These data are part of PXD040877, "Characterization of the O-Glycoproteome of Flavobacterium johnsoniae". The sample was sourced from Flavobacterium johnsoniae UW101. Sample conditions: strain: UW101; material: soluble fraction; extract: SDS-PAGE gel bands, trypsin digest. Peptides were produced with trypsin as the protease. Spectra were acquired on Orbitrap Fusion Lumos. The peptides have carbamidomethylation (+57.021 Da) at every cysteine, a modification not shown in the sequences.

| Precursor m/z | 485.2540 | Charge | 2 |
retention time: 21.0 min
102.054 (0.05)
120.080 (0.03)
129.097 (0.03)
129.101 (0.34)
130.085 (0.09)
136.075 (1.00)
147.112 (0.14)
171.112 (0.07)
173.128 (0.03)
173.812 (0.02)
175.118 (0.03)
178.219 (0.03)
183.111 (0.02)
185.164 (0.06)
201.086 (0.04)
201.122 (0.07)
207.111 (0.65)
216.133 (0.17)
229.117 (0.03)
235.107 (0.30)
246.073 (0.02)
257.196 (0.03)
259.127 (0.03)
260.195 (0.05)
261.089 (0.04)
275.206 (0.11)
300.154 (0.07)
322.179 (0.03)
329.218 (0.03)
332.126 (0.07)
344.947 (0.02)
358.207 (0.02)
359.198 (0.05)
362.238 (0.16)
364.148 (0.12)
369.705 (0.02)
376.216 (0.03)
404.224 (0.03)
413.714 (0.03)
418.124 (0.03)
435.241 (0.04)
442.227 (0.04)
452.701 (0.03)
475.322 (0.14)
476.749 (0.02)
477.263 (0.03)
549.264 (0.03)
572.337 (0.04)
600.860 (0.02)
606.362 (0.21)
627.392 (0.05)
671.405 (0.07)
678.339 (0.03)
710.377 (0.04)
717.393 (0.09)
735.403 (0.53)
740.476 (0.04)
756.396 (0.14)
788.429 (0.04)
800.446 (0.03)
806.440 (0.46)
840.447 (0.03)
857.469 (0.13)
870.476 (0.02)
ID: YAEMLSKK (almost certain)
Precursor error: -6.9 ppm
Share of listed intensity explained: 77%
Bonds covered: 7 of 7
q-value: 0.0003
Protein: Phosphoenolpyruvate carboxykinase (ATP) (pckA, A5FK68)
Neutral mass: 968.493 Da
Order not shown by the fragments: none
Fragment annotation: 136.08 is immonium Y, 207.11 is a2, 735.40 is y6, 806.44 is y7, 129.10 is y1-H2O, 235.11 is b2, 606.36 is y5, 216.13 is internal SK, 362.24 is y3, 147.11 is y1, 475.32 is y4, 364.15 is b3, 275.21 is y2, 130.09 is y1-NH3, 717.39 is y6-H2O, 332.13 is internal AEM, 201.12 is internal LS, 359.20 is y6-H2O++, 102.05 is immonium E, 201.09 is internal AE, 788.43 is y7-H2O, 261.09 is internal EM, 257.20 is y2-H2O, 329.22 is internal LSK, 173.13 is internal LS-CO, 183.11 is internal LS-H2O